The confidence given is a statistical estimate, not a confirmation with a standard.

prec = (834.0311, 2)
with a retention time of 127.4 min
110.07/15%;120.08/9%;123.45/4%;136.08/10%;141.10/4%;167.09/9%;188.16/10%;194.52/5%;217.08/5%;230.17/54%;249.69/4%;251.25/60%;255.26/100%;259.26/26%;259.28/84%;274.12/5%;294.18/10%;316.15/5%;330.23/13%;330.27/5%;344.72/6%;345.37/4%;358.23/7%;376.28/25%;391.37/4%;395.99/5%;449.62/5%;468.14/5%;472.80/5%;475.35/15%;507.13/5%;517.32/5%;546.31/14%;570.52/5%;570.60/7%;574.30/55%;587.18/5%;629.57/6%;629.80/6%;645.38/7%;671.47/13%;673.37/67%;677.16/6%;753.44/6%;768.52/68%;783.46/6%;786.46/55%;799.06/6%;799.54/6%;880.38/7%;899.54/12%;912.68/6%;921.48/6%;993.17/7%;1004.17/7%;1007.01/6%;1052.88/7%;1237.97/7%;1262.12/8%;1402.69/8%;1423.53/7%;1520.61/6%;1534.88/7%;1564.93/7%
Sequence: (tmt)-QSEVILPPVVK(tmt)
Est. probability: 99%
PTMs: a TMT 6/10/11-plex tag on the N-terminus and a TMT 6/10/11-plex tag on K11; Chemical formula: C72[13C]8H137N15[15N]2O20; Calculated monoisotopic mass: 1666.0435 Da; Precursor mass error: +2.5 ppm; Bond coverage: 8 of 10; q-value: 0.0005; Species: Mytilus galloprovincialis; Precursor neutral mass: 1666.048 Da; Residues the ladder does not order: S2-E3, P8-V9
Ion assignments: y5 at 768.52, b4 at 673.37, b5 at 786.46, b3 at 574.30, intact tag at 230.17, y1 at 376.28, y2 at 475.35, a3 at 546.31, y4 at 671.47, a1 at 330.23, b6 at 899.54, internal PPV at 294.18, b1 at 358.23, a4 at 645.38, internal SEV at 316.15

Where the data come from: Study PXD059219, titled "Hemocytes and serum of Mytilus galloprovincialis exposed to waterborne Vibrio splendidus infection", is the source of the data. The sample comes from Mytilus galloprovincialis. Hemolymph pools centrifuged into hemocytes and serum; urea/thiourea/CHAPS lysis, acetone precipitation, TCEP/IAA, trypsin digestion; TMT-10plex labelling (5 control, 5 infected), high-pH reversed-phase fractionation into 8 fractions; nanoLC-MS/MS on LTQ-Orbitrap Elite. Enzyme: trypsin. Analysis was carried out on LTQ Orbitrap Elite.